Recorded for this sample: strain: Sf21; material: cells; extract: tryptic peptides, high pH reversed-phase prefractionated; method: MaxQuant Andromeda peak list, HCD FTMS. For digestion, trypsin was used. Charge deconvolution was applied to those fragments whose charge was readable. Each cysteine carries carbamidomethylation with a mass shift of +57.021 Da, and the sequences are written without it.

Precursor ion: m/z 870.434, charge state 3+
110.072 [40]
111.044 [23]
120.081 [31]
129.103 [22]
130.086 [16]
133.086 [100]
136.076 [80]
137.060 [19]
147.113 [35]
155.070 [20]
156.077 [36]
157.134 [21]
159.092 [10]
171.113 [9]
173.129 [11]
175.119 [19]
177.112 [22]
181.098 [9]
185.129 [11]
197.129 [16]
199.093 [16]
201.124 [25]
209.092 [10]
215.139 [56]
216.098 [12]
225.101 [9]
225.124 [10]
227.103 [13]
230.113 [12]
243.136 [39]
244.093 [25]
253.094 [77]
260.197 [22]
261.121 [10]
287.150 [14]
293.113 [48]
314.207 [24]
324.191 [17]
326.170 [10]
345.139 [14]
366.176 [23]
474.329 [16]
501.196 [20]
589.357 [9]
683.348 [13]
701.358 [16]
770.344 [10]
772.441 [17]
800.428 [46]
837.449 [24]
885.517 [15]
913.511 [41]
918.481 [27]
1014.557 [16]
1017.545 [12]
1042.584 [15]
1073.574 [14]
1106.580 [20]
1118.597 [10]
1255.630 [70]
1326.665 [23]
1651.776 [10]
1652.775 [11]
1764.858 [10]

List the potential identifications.
RNETLSVITQDSM[Oxidation]TVDDVDTLLK
Est. probability: 0.99

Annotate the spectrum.
129.103 y1-H2O
130.086 y1-NH3
147.113 y1
260.197 y2
314.207 VIT internal
345.139 NET internal
474.329 y4
589.357 y5
683.348 b6-H2O
701.358 b6
800.428 b7
885.517 a8
913.511 b8
918.481 y8
1014.557 b9
1017.545 y9
1118.597 y10
1326.665 b12-H2O